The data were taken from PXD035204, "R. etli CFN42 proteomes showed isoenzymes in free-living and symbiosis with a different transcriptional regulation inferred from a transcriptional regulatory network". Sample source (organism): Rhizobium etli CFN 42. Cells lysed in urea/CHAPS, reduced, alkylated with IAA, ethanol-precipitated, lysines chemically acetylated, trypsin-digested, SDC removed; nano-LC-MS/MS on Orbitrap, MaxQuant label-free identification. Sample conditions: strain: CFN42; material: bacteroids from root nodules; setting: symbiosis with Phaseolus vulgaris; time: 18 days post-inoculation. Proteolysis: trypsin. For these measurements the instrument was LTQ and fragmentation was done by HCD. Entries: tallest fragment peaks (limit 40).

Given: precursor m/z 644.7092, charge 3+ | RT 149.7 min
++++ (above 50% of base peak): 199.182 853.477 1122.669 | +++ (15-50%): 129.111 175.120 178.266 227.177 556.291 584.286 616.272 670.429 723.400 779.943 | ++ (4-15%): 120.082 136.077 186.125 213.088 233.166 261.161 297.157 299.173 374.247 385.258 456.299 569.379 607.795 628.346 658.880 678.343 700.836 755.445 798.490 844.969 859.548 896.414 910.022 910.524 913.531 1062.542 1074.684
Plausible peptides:
* IIFLEGHPNLQTLAPLR | 99%
Modifications: none
Theoretical neutral mass: 1931.0993 Da
Error: +3.4 ppm
Share of listed intensity explained: 66%
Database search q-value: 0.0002
From protein: Bacterioferritin (bfr, Q2K2W2)
Fragment annotation: 853.477 y15++; 1122.669 y10+; 199.182 a2+; 227.177 b2+; 779.943 y14++; 175.120 y1+; 723.400 y13++; 670.429 y6+; 120.082 F immonium; 385.258 y3+; 233.166 int. IF-CO; 910.524 y16++ isotope; 456.299 y4+; 844.969 y15-NH3++; 374.247 b3+; 910.022 y16++; 658.880 y12++; 569.379 y5+; 261.161 int. IF; 798.490 y7+